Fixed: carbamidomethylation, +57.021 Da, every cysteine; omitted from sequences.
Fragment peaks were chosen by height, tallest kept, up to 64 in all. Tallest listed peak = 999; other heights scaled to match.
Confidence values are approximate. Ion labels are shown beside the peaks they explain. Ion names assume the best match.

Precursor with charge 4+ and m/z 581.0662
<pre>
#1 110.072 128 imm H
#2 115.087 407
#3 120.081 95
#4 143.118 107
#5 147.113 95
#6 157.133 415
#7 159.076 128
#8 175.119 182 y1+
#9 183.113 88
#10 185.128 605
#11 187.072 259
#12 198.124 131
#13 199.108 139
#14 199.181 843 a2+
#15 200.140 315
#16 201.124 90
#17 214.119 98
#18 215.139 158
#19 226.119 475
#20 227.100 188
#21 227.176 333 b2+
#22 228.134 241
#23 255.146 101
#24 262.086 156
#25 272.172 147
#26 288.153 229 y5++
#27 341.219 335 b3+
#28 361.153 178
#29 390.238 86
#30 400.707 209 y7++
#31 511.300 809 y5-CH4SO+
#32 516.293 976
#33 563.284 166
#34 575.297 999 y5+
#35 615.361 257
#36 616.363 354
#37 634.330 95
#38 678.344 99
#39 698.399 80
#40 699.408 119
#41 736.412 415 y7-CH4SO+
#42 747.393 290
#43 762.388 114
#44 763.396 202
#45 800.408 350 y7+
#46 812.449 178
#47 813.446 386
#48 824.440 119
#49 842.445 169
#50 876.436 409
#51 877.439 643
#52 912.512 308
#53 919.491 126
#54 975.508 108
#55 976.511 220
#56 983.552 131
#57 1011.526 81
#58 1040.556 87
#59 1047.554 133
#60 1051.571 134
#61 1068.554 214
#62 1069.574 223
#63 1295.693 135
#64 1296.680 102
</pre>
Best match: IINLGPVHPGPLSPEPQPM(+15.99)GVR (confidence 60%)
Precursor neutral mass: 2320.236 Da

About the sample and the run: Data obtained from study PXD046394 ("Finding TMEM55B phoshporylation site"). Source organism: Homo sapiens. Recorded for this sample: strain: U2OS; material: cells; genotype: TMEM55B wild type-GFP expression (adenovirus); treatment: sodium arsenite; dose: 300 µM; time: 2 h; extract: GFP pull-down, gel band, chymotrypsin digest. Recorded with HCD fragmentation (instrument: Orbitrap Fusion Lumos).